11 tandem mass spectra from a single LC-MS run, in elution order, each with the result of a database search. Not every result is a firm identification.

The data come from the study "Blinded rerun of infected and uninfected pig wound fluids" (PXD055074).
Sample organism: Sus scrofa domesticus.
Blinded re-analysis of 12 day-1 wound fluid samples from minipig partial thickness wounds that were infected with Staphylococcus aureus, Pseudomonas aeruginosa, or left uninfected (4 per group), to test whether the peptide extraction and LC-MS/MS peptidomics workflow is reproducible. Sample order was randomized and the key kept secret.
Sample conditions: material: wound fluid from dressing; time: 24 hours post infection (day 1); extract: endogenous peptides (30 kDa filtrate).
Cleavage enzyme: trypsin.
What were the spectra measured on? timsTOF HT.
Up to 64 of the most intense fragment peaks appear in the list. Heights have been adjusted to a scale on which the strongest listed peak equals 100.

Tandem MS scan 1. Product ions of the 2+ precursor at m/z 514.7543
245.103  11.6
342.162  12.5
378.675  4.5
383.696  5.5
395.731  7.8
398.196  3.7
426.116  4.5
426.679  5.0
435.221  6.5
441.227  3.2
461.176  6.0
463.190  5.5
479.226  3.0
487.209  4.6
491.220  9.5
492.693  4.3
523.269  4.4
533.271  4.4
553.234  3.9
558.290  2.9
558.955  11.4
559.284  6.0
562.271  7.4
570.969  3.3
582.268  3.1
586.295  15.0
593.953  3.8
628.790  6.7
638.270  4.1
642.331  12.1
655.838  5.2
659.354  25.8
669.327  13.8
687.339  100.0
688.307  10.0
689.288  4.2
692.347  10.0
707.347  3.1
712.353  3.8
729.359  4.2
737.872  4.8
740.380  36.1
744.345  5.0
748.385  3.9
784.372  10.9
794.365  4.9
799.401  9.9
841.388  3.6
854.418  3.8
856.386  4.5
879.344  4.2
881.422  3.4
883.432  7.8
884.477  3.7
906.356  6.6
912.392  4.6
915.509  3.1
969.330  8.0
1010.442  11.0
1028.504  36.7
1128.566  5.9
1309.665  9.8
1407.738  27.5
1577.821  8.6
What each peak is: 342.162 y3; 799.401 y7; 586.295 b5; 687.339 b6; 441.227 b8^2+; 669.327 b6-H2O; 383.696 b7-H2O^2+; 1028.504 precursor
Ranked matches:
1. TQARETPPE, 0.90
PTMs: none; Explained intensity: 33%

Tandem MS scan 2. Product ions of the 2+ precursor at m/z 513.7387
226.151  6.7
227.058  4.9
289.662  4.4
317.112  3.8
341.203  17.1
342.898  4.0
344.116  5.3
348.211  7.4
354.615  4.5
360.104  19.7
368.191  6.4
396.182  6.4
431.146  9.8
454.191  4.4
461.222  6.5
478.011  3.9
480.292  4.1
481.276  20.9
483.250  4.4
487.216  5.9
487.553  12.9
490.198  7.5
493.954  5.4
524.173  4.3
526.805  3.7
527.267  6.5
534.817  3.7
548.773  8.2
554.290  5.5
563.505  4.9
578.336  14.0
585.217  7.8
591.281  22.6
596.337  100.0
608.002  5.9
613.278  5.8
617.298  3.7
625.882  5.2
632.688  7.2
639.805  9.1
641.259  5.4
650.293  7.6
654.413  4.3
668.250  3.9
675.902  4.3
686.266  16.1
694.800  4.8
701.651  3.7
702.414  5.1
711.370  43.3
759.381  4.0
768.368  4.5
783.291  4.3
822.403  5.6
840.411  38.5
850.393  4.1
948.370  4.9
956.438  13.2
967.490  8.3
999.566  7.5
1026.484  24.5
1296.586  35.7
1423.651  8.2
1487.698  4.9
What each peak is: 596.337 y6; 711.370 y7; 840.411 y8; 431.146 b4; 585.217 b6; 686.266 b7; 481.276 y5-H2O; 578.336 y6-H2O; 822.403 y8-H2O; 668.250 b7-H2O; 1026.484 precursor; 360.104 internal-DED
Ranked matches:
1. ADEDPGTPKP, 0.99
PTMs: none; Explained intensity: 46%

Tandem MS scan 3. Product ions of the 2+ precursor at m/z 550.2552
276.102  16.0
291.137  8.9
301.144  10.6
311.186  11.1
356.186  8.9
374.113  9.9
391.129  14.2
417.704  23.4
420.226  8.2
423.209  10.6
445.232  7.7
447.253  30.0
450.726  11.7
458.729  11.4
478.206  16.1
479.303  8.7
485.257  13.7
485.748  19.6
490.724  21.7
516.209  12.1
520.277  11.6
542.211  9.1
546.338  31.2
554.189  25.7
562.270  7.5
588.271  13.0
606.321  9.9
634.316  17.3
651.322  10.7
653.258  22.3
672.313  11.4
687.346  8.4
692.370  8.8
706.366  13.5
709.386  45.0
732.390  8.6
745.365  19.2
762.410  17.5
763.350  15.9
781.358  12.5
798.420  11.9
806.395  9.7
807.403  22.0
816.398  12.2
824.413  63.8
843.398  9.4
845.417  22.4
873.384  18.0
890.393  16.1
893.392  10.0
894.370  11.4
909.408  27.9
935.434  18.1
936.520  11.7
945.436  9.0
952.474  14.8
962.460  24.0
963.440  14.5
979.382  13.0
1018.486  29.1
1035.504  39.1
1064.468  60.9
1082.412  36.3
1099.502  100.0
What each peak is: 447.253 y4; 709.386 y6; 824.413 y7; 952.474 y8; 276.102 b2; 391.129 b3; 554.189 b4; 653.258 b5; 781.358 b6; 909.408 b7; 490.724 b8^2+; 692.370 y6-NH3; 806.395 y7-H2O; 807.403 y7-NH3; 935.434 y8-NH3; 763.350 b6-H2O; 845.417 b7-CH4SO; 963.440 b8-NH3; 1099.502 precursor
Ranked matches:
1. M(ox)QDYVKQAT, 0.99
PTMs: oxidation on M1; Explained intensity: 42%

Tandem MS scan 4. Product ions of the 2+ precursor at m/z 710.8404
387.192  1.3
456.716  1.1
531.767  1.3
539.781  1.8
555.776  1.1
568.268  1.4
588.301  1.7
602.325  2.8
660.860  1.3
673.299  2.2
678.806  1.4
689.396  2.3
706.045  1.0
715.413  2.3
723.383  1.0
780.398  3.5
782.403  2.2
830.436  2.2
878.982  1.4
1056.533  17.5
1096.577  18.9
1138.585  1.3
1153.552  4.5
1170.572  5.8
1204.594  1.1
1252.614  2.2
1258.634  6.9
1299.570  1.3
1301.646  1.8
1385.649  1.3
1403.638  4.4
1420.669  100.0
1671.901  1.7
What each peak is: 602.325 y5; 715.413 y6; 830.436 y7; 1056.533 y9; 1170.572 y10; 1153.552 y10-NH3; 1420.669 precursor
Ranked matches:
1. SYNPEDLSKPDR, 0.99
PTMs: none; Explained intensity: 67%

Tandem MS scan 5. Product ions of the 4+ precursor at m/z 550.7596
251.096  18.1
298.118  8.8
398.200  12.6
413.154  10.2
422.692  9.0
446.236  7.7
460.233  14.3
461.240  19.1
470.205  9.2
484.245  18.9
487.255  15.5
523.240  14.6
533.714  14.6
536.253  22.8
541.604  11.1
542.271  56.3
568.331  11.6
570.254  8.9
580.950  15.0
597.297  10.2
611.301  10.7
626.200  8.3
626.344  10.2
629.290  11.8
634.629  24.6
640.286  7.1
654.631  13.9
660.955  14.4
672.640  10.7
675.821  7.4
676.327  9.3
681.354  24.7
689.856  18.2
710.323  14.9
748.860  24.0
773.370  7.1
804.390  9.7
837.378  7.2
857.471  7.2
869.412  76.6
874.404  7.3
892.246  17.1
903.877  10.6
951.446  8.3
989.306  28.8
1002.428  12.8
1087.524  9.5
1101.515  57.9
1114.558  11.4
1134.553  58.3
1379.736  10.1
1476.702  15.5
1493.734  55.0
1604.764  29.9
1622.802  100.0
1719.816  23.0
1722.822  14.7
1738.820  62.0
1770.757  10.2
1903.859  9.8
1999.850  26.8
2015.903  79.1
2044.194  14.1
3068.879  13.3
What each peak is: no ion series assigned
Ranked matches: no confident match

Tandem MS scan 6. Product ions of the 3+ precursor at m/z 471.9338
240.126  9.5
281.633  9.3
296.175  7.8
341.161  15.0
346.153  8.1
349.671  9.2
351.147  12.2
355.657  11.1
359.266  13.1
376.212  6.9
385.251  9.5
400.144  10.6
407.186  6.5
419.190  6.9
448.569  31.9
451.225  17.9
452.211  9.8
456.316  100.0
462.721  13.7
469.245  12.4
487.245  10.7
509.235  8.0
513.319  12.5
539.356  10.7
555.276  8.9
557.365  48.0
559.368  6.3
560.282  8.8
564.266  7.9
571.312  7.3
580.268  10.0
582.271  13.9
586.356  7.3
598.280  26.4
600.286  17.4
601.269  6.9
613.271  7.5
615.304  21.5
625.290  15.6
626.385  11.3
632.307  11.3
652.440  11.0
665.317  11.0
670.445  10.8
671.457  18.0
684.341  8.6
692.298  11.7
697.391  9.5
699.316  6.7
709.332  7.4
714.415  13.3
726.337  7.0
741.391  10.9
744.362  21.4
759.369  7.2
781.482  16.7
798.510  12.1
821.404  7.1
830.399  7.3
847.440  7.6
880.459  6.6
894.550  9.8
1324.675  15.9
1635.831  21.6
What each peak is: 359.266 y3; 456.316 y4; 557.365 y5; 670.445 y6; 798.510 y7; 487.245 b4; 744.362 b6; 539.356 y5-H2O; 652.440 y6-H2O; 781.482 y7-NH3; 469.245 b4-H2O; 598.280 b5-H2O; 726.337 b6-H2O
Ranked matches:
1. EKTQEQLTPLVK, 0.99
PTMs: none; Explained intensity: 35%

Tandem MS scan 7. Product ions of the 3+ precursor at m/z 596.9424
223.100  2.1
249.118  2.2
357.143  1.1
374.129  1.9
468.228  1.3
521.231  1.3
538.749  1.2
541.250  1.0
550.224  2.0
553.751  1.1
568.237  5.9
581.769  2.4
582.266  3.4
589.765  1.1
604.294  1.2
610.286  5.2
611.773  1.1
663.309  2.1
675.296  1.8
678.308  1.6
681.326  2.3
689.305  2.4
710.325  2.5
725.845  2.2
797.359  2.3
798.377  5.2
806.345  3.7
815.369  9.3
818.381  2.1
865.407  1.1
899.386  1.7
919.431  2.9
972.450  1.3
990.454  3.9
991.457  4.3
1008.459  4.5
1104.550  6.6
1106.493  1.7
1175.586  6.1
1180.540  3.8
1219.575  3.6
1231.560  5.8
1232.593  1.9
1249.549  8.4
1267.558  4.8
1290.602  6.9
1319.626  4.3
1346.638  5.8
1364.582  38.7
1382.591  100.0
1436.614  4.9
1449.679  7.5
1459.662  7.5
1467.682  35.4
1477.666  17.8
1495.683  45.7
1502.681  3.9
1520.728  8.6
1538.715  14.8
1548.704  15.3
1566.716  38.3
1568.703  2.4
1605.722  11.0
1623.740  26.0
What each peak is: 678.308 b6; 815.369 b7; 1180.540 b12; 1267.558 b13; 1382.591 b14; 1495.683 b15; 1566.716 b16; 1623.740 b17; 374.129 b3-H2O; 797.359 b7-H2O; 1008.459 b10-H2O; 1106.493 b11-NH3; 553.751 b11-NH3^2+; 581.769 b12-H2O^2+; 582.266 b12-NH3^2+; 1249.549 b13-H2O; 1364.582 b14-H2O; 1477.666 b15-H2O; 1548.704 b16-H2O; 1605.722 b17-H2O; 1467.682 a15; 1538.715 a16; 357.143 internal-PGSD
Ranked matches:
1. EFDGKTHPGGPGSDLAGF, 0.70

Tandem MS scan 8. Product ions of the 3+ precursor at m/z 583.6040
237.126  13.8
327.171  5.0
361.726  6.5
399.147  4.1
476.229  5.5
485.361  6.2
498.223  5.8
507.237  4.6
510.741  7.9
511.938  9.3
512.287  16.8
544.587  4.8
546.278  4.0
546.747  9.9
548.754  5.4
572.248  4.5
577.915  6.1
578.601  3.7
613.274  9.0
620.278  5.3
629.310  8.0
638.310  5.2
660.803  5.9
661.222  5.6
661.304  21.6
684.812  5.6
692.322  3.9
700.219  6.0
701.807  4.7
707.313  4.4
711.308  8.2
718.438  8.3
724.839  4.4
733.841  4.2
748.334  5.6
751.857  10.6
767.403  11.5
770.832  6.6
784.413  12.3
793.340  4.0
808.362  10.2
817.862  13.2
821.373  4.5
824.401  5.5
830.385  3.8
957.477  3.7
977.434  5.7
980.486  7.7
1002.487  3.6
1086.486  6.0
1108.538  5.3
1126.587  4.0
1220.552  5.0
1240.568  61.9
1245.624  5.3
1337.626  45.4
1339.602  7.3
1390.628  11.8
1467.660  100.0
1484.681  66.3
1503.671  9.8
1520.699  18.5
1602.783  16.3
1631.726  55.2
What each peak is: no ion series assigned
Ranked matches: no confident match

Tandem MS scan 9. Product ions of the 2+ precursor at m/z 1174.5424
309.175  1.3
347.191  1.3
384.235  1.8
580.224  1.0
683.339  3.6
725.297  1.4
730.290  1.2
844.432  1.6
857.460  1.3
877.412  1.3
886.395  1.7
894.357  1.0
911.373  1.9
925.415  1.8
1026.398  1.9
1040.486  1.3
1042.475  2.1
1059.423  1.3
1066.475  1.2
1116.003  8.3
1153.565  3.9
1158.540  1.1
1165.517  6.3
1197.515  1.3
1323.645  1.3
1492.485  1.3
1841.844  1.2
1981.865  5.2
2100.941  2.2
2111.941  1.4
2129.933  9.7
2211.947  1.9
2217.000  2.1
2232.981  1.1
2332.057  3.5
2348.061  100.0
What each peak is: 725.297 y6; 384.235 b3; 683.339 b6; 1040.486 b9; 1153.565 b10; 1323.645 b12; 2129.933 b19; 1116.003 b20^2+; 925.415 b17-H2O^2+; 2111.941 b19-H2O; 1165.517 precursor-H2O^2+; 2348.061 precursor
Ranked matches:
1. RNLPSDNQDLGLDGQEDDFTV, 0.90
PTMs: none; Explained intensity: 77%; Source protein: Serglycin (SRGN, A0A0B8RT48)

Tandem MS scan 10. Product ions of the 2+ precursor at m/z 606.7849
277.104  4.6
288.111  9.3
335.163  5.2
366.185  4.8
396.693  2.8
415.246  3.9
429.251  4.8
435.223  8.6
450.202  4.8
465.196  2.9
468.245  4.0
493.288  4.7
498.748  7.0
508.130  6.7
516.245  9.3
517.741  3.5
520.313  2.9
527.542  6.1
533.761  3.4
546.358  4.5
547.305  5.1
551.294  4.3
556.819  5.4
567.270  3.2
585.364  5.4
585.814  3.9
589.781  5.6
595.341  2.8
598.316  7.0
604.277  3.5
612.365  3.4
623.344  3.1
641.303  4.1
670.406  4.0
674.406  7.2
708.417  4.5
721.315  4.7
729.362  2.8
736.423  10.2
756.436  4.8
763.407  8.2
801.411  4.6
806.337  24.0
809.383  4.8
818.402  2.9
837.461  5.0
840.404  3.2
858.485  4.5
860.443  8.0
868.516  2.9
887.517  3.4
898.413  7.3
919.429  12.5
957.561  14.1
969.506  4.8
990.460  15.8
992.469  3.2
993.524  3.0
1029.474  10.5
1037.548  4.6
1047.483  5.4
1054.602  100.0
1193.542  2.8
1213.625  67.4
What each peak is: 450.202 b5; 604.277 b7; 806.337 b9; 919.429 b10; 990.460 b11; 1047.483 b12; 1029.474 b12-H2O
Ranked matches:
1. THPGGPGSDLAGF, 0.80

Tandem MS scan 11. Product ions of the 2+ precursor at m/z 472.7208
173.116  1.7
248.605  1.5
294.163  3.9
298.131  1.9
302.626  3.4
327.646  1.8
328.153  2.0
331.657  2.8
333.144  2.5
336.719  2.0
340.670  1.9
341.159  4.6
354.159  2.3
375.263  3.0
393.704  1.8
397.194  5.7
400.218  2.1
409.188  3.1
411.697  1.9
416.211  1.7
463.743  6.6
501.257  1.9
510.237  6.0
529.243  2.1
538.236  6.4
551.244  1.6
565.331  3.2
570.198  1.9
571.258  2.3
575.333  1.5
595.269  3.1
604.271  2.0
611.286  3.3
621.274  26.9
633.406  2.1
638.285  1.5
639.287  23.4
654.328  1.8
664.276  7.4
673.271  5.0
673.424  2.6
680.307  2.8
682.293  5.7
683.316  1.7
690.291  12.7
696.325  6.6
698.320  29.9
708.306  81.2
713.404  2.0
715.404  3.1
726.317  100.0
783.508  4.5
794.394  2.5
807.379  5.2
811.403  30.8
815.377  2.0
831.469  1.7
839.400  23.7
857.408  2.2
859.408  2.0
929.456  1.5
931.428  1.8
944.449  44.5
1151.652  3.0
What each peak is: 807.379 y7; 294.163 b2; 409.188 b3; 538.236 b4; 639.287 b5; 726.317 b6; 839.400 b7; 621.274 b5-H2O; 708.306 b6-H2O; 411.697 b7-NH3^2+; 611.286 a5; 698.320 a6; 811.403 a7
Ranked matches:
1. HRDETSLS, 0.99
PTMs: none; Explained intensity: 63%